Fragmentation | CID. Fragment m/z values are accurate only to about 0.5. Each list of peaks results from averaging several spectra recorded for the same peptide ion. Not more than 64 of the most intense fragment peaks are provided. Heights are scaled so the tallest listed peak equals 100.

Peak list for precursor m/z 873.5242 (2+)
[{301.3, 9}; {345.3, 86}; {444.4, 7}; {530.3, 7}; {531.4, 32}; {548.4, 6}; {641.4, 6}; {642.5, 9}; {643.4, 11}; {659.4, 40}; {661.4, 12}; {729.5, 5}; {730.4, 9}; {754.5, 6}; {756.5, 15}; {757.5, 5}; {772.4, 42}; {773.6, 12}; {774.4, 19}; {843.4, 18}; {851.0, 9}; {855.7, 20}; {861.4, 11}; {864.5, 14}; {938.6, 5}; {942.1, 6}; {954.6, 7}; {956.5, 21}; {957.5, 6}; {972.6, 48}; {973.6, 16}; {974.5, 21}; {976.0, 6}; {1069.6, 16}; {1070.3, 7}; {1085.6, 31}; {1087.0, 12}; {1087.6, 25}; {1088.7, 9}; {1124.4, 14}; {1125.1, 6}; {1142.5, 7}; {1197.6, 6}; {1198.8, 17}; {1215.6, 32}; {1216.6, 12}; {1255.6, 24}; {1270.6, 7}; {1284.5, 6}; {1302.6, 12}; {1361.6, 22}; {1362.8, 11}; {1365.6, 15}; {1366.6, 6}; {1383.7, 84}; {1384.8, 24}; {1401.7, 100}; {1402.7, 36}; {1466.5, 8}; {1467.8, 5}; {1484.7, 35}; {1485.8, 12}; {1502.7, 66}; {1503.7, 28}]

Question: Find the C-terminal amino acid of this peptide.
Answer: Lysine, i.e. K.

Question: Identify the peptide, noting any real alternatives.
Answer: {"LTGIYIISLLQSVTPK": 0.99}

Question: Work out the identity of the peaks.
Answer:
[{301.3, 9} ?; {345.3, 86} y3; {444.4, 7} y4; {530.3, 7} b5-H2O; {531.4, 32} y5; {548.4, 6} b5; {641.4, 6} y6-H2O; {642.5, 9} ?; {643.4, 11} b6-H2O; {659.4, 40} y6; {661.4, 12} b6; {729.5, 5} ?; {730.4, 9} ?; {754.5, 6} y7-H2O; {756.5, 15} b7-H2O; {757.5, 5} b7-H2O M+1; {772.4, 42} y7; {773.6, 12} y7 M+1; {774.4, 19} b7; {843.4, 18} b8-H2O; {851.0, 9} ?; {855.7, 20} ?; {861.4, 11} b8; {864.5, 14} precursor-H2O^2; {938.6, 5} ?; {942.1, 6} ?; {954.6, 7} y9-H2O; {956.5, 21} b9-H2O; {957.5, 6} b9-H2O M+1; {972.6, 48} y9; {973.6, 16} y9 M+1; {974.5, 21} b9; {976.0, 6} ?; {1069.6, 16} b10-H2O; {1070.3, 7} ?; {1085.6, 31} y10; {1087.0, 12} ?; {1087.6, 25} b10; {1088.7, 9} b10 M+1; {1124.4, 14} ?; {1125.1, 6} ?; {1142.5, 7} ?; {1197.6, 6} b11-H2O; {1198.8, 17} y11; {1215.6, 32} b11; {1216.6, 12} b11 M+1; {1255.6, 24} ?; {1270.6, 7} ?; {1284.5, 6} b12-H2O; {1302.6, 12} b12; {1361.6, 22} y12; {1362.8, 11} ?; {1365.6, 15} ?; {1366.6, 6} ?; {1383.7, 84} b13-H2O; {1384.8, 24} ?; {1401.7, 100} b13; {1402.7, 36} b13 M+1; {1466.5, 8} ?; {1467.8, 5} ?; {1484.7, 35} b14-H2O; {1485.8, 12} ?; {1502.7, 66} b14; {1503.7, 28} b14 M+1]